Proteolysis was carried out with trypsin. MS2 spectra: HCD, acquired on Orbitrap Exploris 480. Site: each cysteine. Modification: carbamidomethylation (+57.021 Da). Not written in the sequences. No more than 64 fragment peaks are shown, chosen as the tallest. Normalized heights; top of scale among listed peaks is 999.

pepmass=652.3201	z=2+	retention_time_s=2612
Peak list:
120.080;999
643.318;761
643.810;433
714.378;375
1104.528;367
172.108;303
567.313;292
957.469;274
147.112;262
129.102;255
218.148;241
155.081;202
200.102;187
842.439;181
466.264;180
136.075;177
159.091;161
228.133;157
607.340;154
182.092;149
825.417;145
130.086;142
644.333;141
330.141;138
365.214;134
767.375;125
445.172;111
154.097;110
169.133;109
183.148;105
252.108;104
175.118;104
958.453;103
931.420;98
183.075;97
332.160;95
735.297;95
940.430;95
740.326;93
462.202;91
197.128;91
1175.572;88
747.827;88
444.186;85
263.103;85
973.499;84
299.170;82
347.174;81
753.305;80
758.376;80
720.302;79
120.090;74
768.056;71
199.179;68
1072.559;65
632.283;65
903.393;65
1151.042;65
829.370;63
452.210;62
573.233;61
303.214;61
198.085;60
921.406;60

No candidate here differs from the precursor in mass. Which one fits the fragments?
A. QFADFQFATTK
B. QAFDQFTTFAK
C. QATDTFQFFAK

Final answer: B, QAFDQFTTFAK.

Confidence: 0.99
What each peak is:
| m/z | ion |
|---|---|
| 147.112 | y1 +K |
| 218.148 | y2 +A |
| 365.214 | y3 +F |
| 466.264 | y4 +T |
| 567.313 | y5 +T |
| 714.378 | y6 +F |
| 842.439 | y7 +Q |
| 957.469 | y8 +D |
| 1104.528 | y9 +F |
| 1175.572 | y10 +A |
| 200.102 | b2 +QA |
| 347.174 | b3 +F |
| 462.202 | b4 +D |
| 129.102 | y1-H2O |
| 130.086 | y1-NH3 |
| 825.417 | y7-NH3 |
| 940.430 | y8-NH3 |
| 182.092 | b2-H2O |
| 183.075 | b2-NH3 |
| 330.141 | b3-NH3 |
| 444.186 | b4-H2O |
| 445.172 | b4-NH3 |
| 573.233 | b5-NH3 |
| 720.302 | b6-NH3 |
| 921.406 | b8-H2O |
| 172.108 | a2 |
| 643.318 | precursor-H2O^2+ |
| 643.810 | precursor-NH3^2+ |
| 263.103 | internal FD |
| 120.080 | imm F |